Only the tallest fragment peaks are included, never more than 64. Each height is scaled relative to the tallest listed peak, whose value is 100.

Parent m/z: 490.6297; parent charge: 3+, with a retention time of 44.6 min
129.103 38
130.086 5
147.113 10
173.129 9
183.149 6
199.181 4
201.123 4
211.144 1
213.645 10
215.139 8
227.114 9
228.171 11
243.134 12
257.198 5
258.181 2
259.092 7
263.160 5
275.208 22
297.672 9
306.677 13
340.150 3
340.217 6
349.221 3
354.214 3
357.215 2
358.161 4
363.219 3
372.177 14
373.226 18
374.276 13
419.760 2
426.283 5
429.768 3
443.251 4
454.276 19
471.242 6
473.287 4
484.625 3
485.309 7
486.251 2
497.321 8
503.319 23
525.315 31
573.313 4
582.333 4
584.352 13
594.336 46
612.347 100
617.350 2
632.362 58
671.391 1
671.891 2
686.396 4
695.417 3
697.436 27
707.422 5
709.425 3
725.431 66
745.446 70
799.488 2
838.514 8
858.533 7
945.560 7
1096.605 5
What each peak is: 147.113 y1 +K, 275.208 y2 +K, 374.276 y3 +V, 503.319 y4 +E, 632.362 y5 +E, 745.446 y6 +L, 373.226 y6^2+, 858.533 y7 +I, 429.768 y7^2+, 945.560 y8 +S, 473.287 y8^2+, 454.276 b4, 525.315 b5 +A, 263.160 b5^2+, 612.347 b6 +S, 306.677 b6^2+, 725.431 b7 +I, 363.219 b7^2+, 838.514 b8 +L, 419.760 b8^2+, 1096.605 b10 +EE, 129.103 y1-H2O, 130.086 y1-NH3, 257.198 y2-H2O, 258.181 y2-NH3, 485.309 y4-H2O, 227.114 b2-NH3, 594.336 b6-H2O, 297.672 b6-H2O^2+, 707.422 b7-H2O, 354.214 b7-H2O^2+, 426.283 a4, 497.321 a5, 584.352 a6, 697.436 a7, 484.625 parent-H2O^3+, 173.129 internal SI-CO, 183.149 internal PI-CO, 201.123 internal SI, 211.144 internal PI, 215.139 internal LE-CO, 228.171 internal VK, 243.134 internal LE, 259.092 internal EE, 340.150 internal EEV-H2O, 357.215 internal EVK, 358.161 internal EEV, 372.177 internal LEE, 443.251 internal SILE, 471.242 internal LEEV
Proposed peptide: SRPIASILEEVKK (near certain)
Monoisotopic mass: 1468.8613 Da
Error: +4.0 ppm
Protein's organism: Homo sapiens
Measured neutral mass: 1468.867 Da

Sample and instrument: Sample: Homo sapiens. Protease: trypsin. The spectra were recorded with HCD fragmentation.